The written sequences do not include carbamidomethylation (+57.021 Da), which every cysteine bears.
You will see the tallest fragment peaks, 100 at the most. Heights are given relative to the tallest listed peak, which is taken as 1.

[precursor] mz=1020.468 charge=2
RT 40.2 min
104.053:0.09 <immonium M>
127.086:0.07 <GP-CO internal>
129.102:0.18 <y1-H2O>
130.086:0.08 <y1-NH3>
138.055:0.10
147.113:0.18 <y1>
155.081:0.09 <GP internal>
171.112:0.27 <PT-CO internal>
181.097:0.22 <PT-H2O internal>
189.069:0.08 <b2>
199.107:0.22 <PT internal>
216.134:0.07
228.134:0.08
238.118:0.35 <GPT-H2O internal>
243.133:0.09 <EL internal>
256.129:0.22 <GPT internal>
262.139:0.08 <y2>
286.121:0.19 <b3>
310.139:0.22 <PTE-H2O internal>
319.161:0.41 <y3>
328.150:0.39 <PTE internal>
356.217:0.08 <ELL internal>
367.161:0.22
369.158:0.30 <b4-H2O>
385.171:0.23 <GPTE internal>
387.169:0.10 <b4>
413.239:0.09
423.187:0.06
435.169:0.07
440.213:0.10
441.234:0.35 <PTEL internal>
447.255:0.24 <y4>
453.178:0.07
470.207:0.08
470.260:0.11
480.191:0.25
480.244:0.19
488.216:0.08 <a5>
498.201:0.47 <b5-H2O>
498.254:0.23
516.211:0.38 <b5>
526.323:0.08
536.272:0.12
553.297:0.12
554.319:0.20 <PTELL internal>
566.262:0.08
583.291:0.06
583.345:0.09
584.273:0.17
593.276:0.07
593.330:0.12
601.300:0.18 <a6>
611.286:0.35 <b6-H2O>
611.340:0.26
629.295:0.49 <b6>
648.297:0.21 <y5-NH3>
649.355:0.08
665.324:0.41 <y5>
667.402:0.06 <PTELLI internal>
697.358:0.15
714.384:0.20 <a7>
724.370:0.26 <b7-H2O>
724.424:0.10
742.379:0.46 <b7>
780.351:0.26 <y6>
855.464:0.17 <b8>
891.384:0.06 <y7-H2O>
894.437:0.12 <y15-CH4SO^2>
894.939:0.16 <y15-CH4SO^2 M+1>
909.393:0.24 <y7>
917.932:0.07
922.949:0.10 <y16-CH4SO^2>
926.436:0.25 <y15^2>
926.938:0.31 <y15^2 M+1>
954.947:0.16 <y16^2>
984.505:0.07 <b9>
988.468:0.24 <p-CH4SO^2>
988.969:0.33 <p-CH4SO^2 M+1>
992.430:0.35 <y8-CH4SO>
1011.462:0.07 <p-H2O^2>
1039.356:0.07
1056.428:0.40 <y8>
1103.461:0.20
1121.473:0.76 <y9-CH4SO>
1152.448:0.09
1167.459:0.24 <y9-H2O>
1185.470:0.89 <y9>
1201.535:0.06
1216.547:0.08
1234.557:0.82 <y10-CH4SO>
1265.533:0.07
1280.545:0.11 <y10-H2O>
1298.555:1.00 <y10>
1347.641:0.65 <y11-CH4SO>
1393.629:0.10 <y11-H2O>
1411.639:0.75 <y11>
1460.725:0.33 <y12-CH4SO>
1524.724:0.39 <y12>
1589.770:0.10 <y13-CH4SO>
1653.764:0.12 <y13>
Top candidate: MGPTELLIEM(ox)EDW(diox)KGDK
Confidence in the match: 90%
Could also be: none in contention
Modifications: oxidation on M10 and dioxidation on W13 | Molecular formula: C87H138N20O32S2 | Calculated mass: 2038.9227 Da | Intensity explained: 82% | Cleavages seen: 16 of 16 | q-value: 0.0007 | Species: Mus musculus | Precursor neutral mass: 2038.921 Da | Residues whose order the peaks leave open: none

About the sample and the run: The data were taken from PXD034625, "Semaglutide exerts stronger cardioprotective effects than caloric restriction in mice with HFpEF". Sample organism: Mus musculus. Aged female mice were fed a high-fat diet with angiotensin II infusion to model HFpEF, then treated with semaglutide, vehicle or pair feeding, and compared with chow controls. Left ventricle and plasma proteomes were measured. Sample details: material: blood plasma. The proteins were cleaved with trypsin. Fragmentation was carried out by HCD.